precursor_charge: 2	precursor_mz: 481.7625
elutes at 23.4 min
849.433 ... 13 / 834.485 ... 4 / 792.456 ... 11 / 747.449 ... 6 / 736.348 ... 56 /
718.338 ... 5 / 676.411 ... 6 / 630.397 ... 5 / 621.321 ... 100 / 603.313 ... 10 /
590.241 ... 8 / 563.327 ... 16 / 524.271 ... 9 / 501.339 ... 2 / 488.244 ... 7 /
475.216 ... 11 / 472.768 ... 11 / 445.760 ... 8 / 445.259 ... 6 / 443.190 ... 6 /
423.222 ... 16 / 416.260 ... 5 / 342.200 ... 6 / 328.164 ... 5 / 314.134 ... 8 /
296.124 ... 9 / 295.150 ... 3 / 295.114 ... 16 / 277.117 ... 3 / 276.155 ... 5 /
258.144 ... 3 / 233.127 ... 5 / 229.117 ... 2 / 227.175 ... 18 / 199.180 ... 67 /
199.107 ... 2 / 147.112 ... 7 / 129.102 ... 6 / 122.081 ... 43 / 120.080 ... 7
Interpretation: LIDPTFEK
Posterior probability: 0.99
PTMs: none
Formula: C45H71N9O14
Calculated monoisotopic mass: 961.5120 Da
Share of listed intensity explained: 68%
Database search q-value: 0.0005
Protein match: Dynein heavy chain (SS50377_11139, V6M597)
Location: 52-59
Fragment assignments:
147.112  y1
276.155  y2
423.222  y3
524.271  y4
621.321  y5
736.348  y6
849.433  y7
227.175  b2
342.200  b3
129.102  y1-H2O
258.144  y2-H2O
603.313  y5-H2O
718.338  y6-H2O
199.180  a2
199.107  internal-PT
229.117  internal-ID
277.117  internal-FE
296.124  internal-DPT-H2O
314.134  internal-DPT
475.216  internal-PTFE
120.080  imm. F

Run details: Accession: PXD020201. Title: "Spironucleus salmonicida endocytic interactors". Taxonomy: Spironucleus salmonicida. The sample: extract: native anti-HA co-immunoprecipitation eluate. The digesting enzyme was trypsin. Data were collected on Orbitrap Fusion Lumos.